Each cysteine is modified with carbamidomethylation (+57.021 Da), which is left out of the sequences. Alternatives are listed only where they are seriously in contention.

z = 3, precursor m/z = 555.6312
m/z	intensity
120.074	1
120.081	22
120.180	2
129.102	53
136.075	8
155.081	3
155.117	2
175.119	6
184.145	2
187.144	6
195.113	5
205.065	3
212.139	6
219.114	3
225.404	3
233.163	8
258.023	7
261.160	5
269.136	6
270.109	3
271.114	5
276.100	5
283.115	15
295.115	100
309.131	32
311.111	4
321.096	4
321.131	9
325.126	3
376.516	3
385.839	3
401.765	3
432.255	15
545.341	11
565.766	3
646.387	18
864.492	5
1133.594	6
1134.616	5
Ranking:
1) KM[Oxidation]GAKPGDAFTISLGR	90%
Elemental formula: C72H121N21O22S
Calculated monoisotopic mass: 1663.8716 Da
Precursor mass error: +0.1 ppm
Explained intensity: 24%
Bonds covered: 6 of 15
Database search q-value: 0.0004
Protein: SpoVT-AbrB domain-containing protein (Synpcc7942_2255, Q31KY4)
Position in protein: 101-116
Organism: Synechococcus elongatus
Measured neutral mass: 1663.872 Da
Peak identities:
120.081 → imm. F
175.119 → y1
212.139 → b2-64
270.109 → PGD internal
276.100 → M[Oxidation]GA internal
432.255 → y4
545.341 → y5
646.387 → y6
864.492 → y8
1133.594 → y11

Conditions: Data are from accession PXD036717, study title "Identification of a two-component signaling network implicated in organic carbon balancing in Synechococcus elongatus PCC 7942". organism=Synechococcus elongatus PCC 7942 = FACHB-805. Proteins were proteolysed with trypsin. For these measurements the instrument was Q Exactive. Fragment m/z values are singly charged equivalents where a charge could be assigned, and as recorded otherwise.